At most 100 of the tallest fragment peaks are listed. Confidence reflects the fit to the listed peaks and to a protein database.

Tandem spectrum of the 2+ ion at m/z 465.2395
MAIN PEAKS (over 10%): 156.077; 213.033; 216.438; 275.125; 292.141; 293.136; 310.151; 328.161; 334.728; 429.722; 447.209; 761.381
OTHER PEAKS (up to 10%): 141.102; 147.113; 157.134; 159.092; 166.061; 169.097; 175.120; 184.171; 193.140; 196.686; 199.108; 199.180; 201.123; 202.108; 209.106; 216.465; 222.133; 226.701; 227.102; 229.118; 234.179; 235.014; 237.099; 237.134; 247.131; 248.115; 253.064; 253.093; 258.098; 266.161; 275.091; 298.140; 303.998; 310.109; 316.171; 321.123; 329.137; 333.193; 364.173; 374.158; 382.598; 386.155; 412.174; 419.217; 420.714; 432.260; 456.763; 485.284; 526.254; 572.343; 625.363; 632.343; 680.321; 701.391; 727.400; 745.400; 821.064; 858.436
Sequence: APEAEVWK
Est. probability: 0.90
Monoisotopic mass: 928.4654 Da; Precursor error: -1.1 ppm; Observed mass: 928.464 Da
Peak annotations: 141.102 -> a2+ | 147.113 -> y1+ | 159.092 -> imm. W | 169.097 -> b2+ | 298.140 -> b3+ | 333.193 -> y2+ | 420.714 -> y7-H2O++ | 429.722 -> y7++ | 432.260 -> y3+ | 632.343 -> y5+ | 761.381 -> y6+ | 858.436 -> y7+

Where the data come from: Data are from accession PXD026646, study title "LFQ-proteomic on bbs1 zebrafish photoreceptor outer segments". Organism(s): Danio rerio. Conditions of this sample: material: photoreceptor outer segments (retina); genotype: wild type sibling; time: adult, 5 months; extract: sucrose gradient enriched outer segments. The peptides result from digestion with trypsin. Run on Q Exactive HF, fragmented with HCD.